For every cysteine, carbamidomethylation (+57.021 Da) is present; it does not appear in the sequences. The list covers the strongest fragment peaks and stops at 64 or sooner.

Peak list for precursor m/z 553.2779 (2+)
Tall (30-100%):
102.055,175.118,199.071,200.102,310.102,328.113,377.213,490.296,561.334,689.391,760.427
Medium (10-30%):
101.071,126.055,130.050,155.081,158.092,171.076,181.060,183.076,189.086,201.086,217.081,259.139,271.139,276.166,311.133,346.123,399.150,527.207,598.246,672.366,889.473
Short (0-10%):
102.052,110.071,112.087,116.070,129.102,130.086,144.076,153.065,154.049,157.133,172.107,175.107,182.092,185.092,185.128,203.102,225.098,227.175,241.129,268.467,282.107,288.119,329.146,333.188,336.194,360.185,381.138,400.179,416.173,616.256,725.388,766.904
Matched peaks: y1 175.118, y2 276.166, y3 377.213, y4 490.296, y5 561.334, y6 689.391, y7 760.427, y8 889.473, b2 217.081, b3 346.123, b6 616.256, y1-NH3 158.092, y2-NH3 259.139, y3-NH3 360.185, y6-NH3 672.366, y6-H2O^2 336.194, b2-H2O 199.071, b3-H2O 328.113, b4-H2O 399.150, b5-H2O 527.207, b6-H2O 598.246, a1 102.055, a2 189.086, int AI-CO 157.133, int AQ-CO 172.107, int TT-CO 175.107, int EA-H2O 183.076, int TT-H2O 185.092, int AI 185.128, int AQ 200.102, int EA 201.086, int TT 203.102, int AQA 271.139, int SEA 288.119, int EAQ-H2O 311.133, int EAQ 329.146, int EAQA 400.179, int SEAQ 416.173, imm. Q 101.071, imm. R-NH3 112.087
Best candidate: ESEAQAITTR
Est. probability: 99%
PTMs: none
Elemental formula: C44H76N14O19
Calculated mass: 1104.5411 Da
Precursor mass error: +0.1 ppm
Matched intensity: 81%
Bonds covered: 8 of 9
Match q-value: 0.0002

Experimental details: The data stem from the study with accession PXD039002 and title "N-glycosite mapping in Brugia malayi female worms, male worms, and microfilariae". The sample derives from Brugia malayi. Conditions of this sample: material: whole worms; time: adult female; treatment: PNGase F deglycosylation in 18O water; extract: total tryptic peptides (no enrichment). The proteins underwent trypsin digestion. MS/MS on Q Exactive, fragmentation by HCD.